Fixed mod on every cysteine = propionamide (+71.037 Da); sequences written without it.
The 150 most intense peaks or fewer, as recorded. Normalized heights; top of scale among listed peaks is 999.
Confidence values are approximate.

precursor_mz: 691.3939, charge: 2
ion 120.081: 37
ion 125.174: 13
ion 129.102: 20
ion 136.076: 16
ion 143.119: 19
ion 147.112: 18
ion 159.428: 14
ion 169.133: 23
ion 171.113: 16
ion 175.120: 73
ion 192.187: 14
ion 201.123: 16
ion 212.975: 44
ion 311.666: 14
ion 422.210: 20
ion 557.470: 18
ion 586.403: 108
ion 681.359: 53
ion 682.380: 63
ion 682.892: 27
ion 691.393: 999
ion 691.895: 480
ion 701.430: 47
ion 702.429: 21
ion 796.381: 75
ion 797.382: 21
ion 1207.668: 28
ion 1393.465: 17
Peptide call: GLFIIDDKGILR and a sodium ion in place of a proton (+21.982 Da), position not fixed by the fragments
Confidence: 0.30
Other candidates: other (0.70)
Measured neutral mass: 1380.773 Da
Fragment assignments: 691.393 precursor²⁺, 691.895 precursor²⁺ M+1, 586.403 y5, 796.381 b7, 175.120 y1, 681.359 b6, 701.430 y6, 120.081 Imm-F, 1207.668 b11, 702.429 y6 M+1, 797.382 b7 M+1, 143.119 a2, 171.113 b2

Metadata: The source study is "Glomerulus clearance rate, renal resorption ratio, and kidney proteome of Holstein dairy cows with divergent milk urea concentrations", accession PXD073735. The sample was taken from Bos taurus. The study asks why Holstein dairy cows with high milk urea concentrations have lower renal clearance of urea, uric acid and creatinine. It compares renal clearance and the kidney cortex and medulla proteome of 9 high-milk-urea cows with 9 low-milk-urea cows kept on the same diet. Conditions of this sample: strain: German Holstein; material: kidney cortex and medulla; medium: total mixed ration, 15% crude protein. Peptides were generated by digestion with trypsin. Spectrometer: Q Exactive HF.